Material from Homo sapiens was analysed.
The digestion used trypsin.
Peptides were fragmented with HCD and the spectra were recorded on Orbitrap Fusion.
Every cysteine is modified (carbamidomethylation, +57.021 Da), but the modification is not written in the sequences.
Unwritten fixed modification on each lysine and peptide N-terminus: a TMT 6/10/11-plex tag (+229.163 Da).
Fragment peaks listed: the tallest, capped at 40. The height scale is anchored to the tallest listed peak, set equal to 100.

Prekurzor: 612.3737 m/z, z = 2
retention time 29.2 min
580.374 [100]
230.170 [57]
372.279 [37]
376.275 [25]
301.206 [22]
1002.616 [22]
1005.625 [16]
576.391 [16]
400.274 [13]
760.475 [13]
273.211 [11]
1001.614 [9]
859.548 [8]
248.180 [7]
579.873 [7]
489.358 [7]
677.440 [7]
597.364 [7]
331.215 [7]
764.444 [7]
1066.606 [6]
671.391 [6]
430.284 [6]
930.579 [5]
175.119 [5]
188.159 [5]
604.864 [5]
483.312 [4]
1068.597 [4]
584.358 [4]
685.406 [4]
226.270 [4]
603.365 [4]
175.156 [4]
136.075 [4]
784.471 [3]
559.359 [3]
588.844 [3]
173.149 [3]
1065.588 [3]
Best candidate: AVM[+15.9949]TSIK 99%
Modified residues: oxidation on M3
Molecular formula: C48[13C]8H100N10[15N]2O15S
Calculated monoisotopic mass: 1222.7361 Da
Cleavages seen: 6 of 6
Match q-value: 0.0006
Source protein: Isoleucine--tRNA ligase, cytoplasmic (IARS1, P41252)
Protein positions: 911-917
Taxon: Homo sapiens
Neutral mass: 1222.733 Da
Order taken from the database: none
Ions assigned:
580.374 precursor-CH4SO++
230.170 intact tag
372.279 a2
376.275 y1
301.206 b1
576.391 y3
400.274 b2
760.475 y5-CH4SO
273.211 a1
859.548 y6-CH4SO
489.358 y2
677.440 y4
671.391 b5-CH4SO
483.312 b3-CH4SO
584.358 b4-CH4SO
603.365 precursor-H2O++
784.471 b6-CH4SO
559.359 y3-NH3